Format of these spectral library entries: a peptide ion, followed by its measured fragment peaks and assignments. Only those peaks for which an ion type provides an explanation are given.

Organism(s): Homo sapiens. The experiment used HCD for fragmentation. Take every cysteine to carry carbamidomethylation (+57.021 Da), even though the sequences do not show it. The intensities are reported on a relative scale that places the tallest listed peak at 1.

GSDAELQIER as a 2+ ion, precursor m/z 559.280
112.088 : 0.03 "imm(R-NH3)"
117.067 : 0.07 "a2+"
127.051 : 0.11 "b2-H2O+"
145.062 : 0.09 "b2+"
157.110 : 0.07 "y1-H2O+"
159.078 : 0.08 "internal-DA-CO"
173.093 : 0.04 "internal-AE-CO"
175.121 : 0.29 "y1+"
187.073 : 0.09 "internal-DA"
201.089 : 0.07 "internal-AE"
242.079 : 0.35 "b3-H2O+"
242.151 : 0.07 "internal-LQ"
260.090 : 0.31 "b3+"
303.132 : 0.08 "a4+"
304.164 : 0.18 "y2+"
313.117 : 0.03 "b4-H2O+"
316.116 : 0.09 "internal-DAE"
331.127 : 0.09 "b4+"
417.249 : 0.31 "y3+"
442.158 : 0.10 "b5-H2O+"
460.170 : 0.08 "b5+"
527.301 : 0.07 "y4-H2O+"
528.286 : 0.06 "y4-NH3+"
545.311 : 0.49 "y4+"
550.275 : 0.03 "prec-H2O++"
550.772 : 0.08 "prec-NH3++"
658.393 : 1.00 "y5+"
769.423 : 0.08 "y6-H2O+"
770.416 : 0.05 "y6-NH3+"
787.437 : 0.79 "y6+"
858.475 : 0.39 "y7+"
973.509 : 0.27 "y8+"
Confidence: 99%

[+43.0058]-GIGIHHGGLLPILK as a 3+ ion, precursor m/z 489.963
110.071 : 0.59 "imm(H)"
129.102 : 0.65 "y1-H2O+"
130.086 : 0.40 "y1-NH3+"
147.112 : 0.53 "y1+"
186.123 : 0.11 "a2+"
214.118 : 0.14 "b2+"
228.134 : 0.11 "internal-GGL"
260.196 : 0.46 "y2+"
271.138 : 0.16 "b3+"
308.170 : 0.35 "internal-GIH"
324.226 : 0.14 "internal-LLP"
377.691 : 0.17 "b8-H2O++"
445.228 : 0.15 "internal-GIHH"
470.331 : 0.56 "y4+"
474.304 : 0.29 "y9++"
542.833 : 0.38 "y10++"
627.885 : 1.00 "y12++"
754.375 : 0.19 "b8-H2O+"
810.541 : 0.45 "y8+"
947.603 : 0.32 "y9+"
Confidence: 99%

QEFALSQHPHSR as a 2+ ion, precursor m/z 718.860
110.073 : 0.07 "imm(H)"
120.082 : 0.26 "imm(F)"
175.121 : 0.15 "y1+"
201.125 : 0.12 "internal-LS"
230.116 : 0.14 "a2+"
240.100 : 0.12 "b2-H2O+"
241.085 : 0.08 "b2-NH3+"
258.112 : 0.21 "b2+"
262.152 : 0.11 "y2+"
387.172 : 0.08 "b3-H2O+"
388.153 : 0.29 "b3-NH3+"
399.215 : 0.10 "y3+"
405.181 : 0.18 "b3+"
458.209 : 0.10 "b4-H2O+"
459.192 : 0.27 "b4-NH3+"
476.223 : 0.08 "b4+"
496.267 : 1.00 "y4+"
516.779 : 0.07 "y9++"
572.286 : 0.08 "b5-NH3+"
590.311 : 0.23 "y10++"
633.326 : 0.32 "y5+"
709.855 : 0.40 "prec-H2O++"
710.352 : 0.85 "prec-NH3++"
761.393 : 0.16 "y6+"
848.419 : 0.72 "y7+"
924.425 : 0.14 "b8-NH3+"
941.464 : 0.09 "b8+"
961.506 : 0.33 "y8+"
1032.546 : 0.32 "y9+"
1179.614 : 0.27 "y10+"
Confidence: 99%